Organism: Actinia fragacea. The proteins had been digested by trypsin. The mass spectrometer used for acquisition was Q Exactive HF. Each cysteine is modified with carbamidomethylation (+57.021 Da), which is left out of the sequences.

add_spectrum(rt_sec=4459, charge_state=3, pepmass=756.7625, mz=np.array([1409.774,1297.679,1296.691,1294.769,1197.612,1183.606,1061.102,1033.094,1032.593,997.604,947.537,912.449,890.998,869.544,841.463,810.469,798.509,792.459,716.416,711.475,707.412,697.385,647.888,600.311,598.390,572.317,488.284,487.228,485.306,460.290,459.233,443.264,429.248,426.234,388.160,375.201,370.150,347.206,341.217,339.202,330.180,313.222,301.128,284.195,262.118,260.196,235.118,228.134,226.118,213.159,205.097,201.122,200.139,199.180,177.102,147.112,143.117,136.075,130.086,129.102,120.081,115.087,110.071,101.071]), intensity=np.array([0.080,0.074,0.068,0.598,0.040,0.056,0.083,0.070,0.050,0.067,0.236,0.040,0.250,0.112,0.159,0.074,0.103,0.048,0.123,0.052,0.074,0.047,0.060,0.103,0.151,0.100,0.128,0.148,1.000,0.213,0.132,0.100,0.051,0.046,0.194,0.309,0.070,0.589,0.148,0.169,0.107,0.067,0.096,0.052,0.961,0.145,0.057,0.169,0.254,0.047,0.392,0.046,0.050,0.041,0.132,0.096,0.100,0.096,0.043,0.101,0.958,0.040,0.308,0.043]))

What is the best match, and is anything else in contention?
FGGLLVSYHPSIQASLLPQLK [almost certain, 99%]

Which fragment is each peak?
Imm-Q = 101.07 | Imm-H = 110.07 | Imm-F = 120.08 | y1-H2O = 129.10 | y1-NH3 = 130.09 | Imm-Y = 136.08 | y1 = 147.11 | a2 = 177.10 | internal-SI = 201.12 | b2 = 205.10 | internal-LV = 213.16 | internal-PQ = 226.12 | internal-GGL = 228.13 | internal-HP = 235.12 | y2 = 260.20 | b3 = 262.12 | internal-GLL = 284.20 | internal-YH = 301.13 | internal-LPQ = 339.20 | internal-GGLL = 341.22 | a4 = 347.21 | internal-SYH-H2O = 370.15 | b4 = 375.20 | internal-SYH = 388.16 | internal-PSIQ = 426.23 | a5 = 460.29 | y4 = 485.31 | internal-VSYH = 487.23 | b5 = 488.28 | y5 = 598.39 | y12++ = 647.89 | y13-H2O++ = 707.41 | y6 = 711.48 | y13++ = 716.42 | y7 = 798.51 | y15++ = 841.46 | y8 = 869.54 | y16++ = 891.00 | y17++ = 947.54 | y9 = 997.60 | y19++ = 1032.59 | y19++ isotope = 1033.09 | y20++ = 1061.10 | y12 = 1294.77

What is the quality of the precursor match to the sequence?
Error in ppm: -0.9 (calculated m/z 756.7632).